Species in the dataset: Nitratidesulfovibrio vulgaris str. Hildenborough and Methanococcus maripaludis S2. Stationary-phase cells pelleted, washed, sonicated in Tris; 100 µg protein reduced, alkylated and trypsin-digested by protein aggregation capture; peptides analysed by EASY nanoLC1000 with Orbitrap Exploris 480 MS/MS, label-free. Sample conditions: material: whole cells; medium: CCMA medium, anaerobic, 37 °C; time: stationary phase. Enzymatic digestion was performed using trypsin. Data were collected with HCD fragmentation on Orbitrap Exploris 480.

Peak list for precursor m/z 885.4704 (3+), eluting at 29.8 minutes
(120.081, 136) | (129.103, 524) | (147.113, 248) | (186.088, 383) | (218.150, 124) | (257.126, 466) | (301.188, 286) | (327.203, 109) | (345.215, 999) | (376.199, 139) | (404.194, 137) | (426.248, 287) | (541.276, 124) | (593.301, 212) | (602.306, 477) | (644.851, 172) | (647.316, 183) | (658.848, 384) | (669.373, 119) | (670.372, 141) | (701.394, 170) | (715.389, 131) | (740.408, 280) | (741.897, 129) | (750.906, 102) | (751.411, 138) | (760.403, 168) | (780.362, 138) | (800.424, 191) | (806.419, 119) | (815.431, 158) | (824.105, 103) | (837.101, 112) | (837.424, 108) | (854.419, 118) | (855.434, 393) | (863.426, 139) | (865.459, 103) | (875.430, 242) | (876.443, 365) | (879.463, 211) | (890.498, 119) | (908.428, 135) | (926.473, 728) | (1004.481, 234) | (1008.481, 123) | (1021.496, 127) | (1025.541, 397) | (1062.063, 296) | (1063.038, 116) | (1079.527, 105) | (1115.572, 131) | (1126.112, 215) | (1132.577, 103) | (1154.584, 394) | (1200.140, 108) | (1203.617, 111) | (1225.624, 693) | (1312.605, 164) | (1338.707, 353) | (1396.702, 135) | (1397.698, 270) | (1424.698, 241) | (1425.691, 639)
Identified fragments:
mz,ion
147.11,y1+ +K
218.15,y2+ +A
426.25,y4+ +HA
541.28,y5+ +D
669.37,y6+ +K
740.41,y7+ +A
855.43,y8+ +D
926.47,y9+ +A
1025.54,y10+ +V
1154.58,y11+ +E
1225.62,y12+ +A
1338.71,y13+ +I
1062.06,y20++
1126.11,y21++ +K
186.09,b2+ +AN
257.13,b3+ +A
404.19,b4+ +F
647.32,b6+ +KD
760.40,b7+ +I
875.43,b8+ +D
1004.48,b9+ +E
1132.58,b10+ +K
602.31,b11++ +A
658.85,b12++ +I
715.39,b13++ +I
750.91,b14++ +A
815.43,b15++ +E
129.10,y1-H2O+
837.42,y8-H2O+
593.30,b11-H2O++
806.42,b15-H2O++
376.20,a4+
879.46,p-H2O+++
120.08,imm F
751.41,b14++ M+1
Putative peptide: ANAFKDIDEKAIIAEVADAKDHAAK
Assignment confidence: almost certain, 99%
Molecular formula: C116H188N32O39 | Precursor mass error: +6.9 ppm | Share of listed intensity explained: 62% | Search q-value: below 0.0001 | Taxon: Nitratidesulfovibrio vulgaris | Neutral mass: 2653.389 Da